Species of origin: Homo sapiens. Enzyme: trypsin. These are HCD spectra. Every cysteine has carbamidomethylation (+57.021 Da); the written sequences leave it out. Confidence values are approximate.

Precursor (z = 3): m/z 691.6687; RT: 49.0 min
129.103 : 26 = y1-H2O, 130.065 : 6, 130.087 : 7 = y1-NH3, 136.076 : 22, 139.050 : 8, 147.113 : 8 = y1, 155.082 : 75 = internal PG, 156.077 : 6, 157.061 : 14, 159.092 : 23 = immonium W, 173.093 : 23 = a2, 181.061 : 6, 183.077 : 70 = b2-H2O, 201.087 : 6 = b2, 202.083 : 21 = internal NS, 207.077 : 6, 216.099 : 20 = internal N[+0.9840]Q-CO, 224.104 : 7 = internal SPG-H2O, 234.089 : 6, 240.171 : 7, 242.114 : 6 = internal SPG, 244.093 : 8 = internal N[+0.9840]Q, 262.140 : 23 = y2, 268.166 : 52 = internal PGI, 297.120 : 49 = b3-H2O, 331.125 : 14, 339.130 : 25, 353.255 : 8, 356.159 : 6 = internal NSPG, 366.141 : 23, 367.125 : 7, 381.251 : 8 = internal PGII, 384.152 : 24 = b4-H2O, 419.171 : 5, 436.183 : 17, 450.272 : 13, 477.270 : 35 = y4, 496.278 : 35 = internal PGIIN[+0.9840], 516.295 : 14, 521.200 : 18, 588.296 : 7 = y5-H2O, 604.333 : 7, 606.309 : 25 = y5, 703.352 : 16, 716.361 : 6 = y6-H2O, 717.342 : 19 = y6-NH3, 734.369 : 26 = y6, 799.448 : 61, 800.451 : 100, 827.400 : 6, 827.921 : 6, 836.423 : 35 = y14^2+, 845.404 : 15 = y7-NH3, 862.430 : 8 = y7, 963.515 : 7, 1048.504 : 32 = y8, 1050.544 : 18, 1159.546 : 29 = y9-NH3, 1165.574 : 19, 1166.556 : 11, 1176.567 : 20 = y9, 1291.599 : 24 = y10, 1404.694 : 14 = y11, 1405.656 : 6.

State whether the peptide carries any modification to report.
Yes, list deamidation on N9.

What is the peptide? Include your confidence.
EANSPGIIN[+0.9840]QWQQESKDK [95%]

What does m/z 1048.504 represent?
The peak at m/z 1048.504 is the ion y8, which here means the last 8 residues (WQQESKDK), charge 1+.

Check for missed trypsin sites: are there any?
Yes: after K16 (1 in all).

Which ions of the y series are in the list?
y1, y2, y4, y5, y6, y7, y8, y9, y10, y11 and y14.